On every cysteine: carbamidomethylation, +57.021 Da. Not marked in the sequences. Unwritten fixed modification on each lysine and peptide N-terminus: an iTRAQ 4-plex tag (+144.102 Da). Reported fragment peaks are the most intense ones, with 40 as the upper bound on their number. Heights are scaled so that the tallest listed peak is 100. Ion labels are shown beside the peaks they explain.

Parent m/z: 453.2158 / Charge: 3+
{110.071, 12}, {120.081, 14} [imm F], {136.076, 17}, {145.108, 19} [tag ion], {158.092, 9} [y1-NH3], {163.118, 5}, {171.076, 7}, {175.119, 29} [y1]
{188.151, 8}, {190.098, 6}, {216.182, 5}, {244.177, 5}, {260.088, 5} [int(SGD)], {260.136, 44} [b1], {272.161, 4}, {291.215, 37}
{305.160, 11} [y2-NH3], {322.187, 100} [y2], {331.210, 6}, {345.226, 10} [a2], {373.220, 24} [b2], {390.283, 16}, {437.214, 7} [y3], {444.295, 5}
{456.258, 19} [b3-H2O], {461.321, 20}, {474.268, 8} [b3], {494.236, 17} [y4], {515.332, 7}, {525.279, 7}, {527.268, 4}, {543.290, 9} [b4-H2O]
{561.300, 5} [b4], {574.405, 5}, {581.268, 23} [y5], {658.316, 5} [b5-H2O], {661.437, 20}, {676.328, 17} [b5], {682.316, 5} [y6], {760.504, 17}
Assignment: DITSDTSGDFR 0.99
Modified residues: only the fixed ones | Formula: C53[13C]3H88N15[15N]O23 | Monoisotopic mass: 1356.6279 Da | Precursor error: -1.7 ppm | Explained intensity: 64% | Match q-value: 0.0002 | From protein: Annexin A1 (Anxa1, P10107) | Location: 167-177 | Species: Mus musculus | Order not shown by the fragments: none

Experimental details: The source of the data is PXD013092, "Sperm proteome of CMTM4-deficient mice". Taxon: Mus musculus. Sample details: material: sperm; itraq mix: Cmtm4 knockout and wild type. Proteins were subjected to digestion with trypsin. The mass spectrometer was Q Exactive.